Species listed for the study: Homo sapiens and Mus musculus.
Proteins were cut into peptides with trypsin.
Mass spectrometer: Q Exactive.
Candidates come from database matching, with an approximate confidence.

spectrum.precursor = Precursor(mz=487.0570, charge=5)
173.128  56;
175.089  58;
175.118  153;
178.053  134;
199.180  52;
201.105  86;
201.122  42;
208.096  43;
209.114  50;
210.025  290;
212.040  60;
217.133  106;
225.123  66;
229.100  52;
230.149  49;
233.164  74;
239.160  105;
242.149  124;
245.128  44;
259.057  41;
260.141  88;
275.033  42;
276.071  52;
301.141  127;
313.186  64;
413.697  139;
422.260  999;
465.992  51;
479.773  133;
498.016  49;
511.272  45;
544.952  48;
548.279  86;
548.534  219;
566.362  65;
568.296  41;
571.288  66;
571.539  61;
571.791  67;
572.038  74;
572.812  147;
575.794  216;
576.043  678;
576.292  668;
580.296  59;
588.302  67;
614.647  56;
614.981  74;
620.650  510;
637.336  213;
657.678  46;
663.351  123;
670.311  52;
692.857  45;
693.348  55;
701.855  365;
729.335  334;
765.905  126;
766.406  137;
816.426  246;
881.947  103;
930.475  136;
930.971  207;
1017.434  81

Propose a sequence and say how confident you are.
1. IQAMKPMTKEEWDARQSIIR (prob. 99%)

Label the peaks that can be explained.
173.13 is internal-SI-CO | 175.12 is y1+ | 201.11 is internal-PM-CO | 201.12 is internal-SI | 225.12 is b2-NH3+ | 229.10 is internal-PM | 230.15 is internal-TK | 242.15 is b2+ | 260.14 is internal-MK | 313.19 is b3+ | 422.26 is y7++ | 479.77 is y8++ | 571.29 is b10-NH3++ | 571.79 is b10-NH3++ isotope | 572.81 is y9++ | 588.30 is y14+++ | 620.65 is y15+++ | 637.34 is y10++ | 663.35 is y16+++ | 692.86 is y11-H2O++ | 693.35 is y11-NH3++ | 701.86 is y11++ | 765.91 is y12++ | 766.41 is y12++ isotope | 816.43 is y13++ | 881.95 is y14++ | 930.48 is y15++ | 930.97 is y15++ isotope

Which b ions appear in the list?
b2 and b3.

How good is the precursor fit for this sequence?
Computed m/z 487.0575, giving -1.0 ppm error.